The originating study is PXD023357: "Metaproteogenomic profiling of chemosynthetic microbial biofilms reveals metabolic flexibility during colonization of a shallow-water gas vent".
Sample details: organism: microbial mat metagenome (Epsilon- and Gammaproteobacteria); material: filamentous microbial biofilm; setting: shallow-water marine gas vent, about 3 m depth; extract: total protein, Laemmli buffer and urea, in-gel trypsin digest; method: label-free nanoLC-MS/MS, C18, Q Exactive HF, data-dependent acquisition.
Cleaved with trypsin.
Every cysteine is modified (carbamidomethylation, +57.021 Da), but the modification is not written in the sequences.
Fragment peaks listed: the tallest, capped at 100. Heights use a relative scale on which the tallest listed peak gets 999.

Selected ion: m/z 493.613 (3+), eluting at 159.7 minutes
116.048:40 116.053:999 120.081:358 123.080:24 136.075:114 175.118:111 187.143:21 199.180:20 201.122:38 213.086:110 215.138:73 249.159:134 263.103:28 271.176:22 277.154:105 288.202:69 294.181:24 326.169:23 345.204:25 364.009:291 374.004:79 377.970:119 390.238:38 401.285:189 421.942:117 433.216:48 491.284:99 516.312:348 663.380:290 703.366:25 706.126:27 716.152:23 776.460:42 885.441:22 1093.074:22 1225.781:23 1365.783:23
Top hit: YILTPDIFDILR
How sure: 99%
Modified residues: none; Molecular formula: C71H111N15O19; Intensity explained: 53%; Cleavages seen: 9 of 11; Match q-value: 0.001; Observed mass: 1477.817 Da; Order not shown by the fragments: Y1-I2, P5-D6
Peak identities: 120.081 = imm(F), 136.075 = imm(Y), 175.118 = y1, 187.143 = internal-LT-CO, 213.086 = internal-PD, 215.138 = internal-LT, 249.159 = a2, 263.103 = internal-FD, 271.176 = y2-NH3, 277.154 = b2, 288.202 = y2, 326.169 = internal-PDI, 390.238 = b3, 401.285 = y3, 491.284 = b4, 516.312 = y4, 663.380 = y5, 703.366 = b6, 776.460 = y6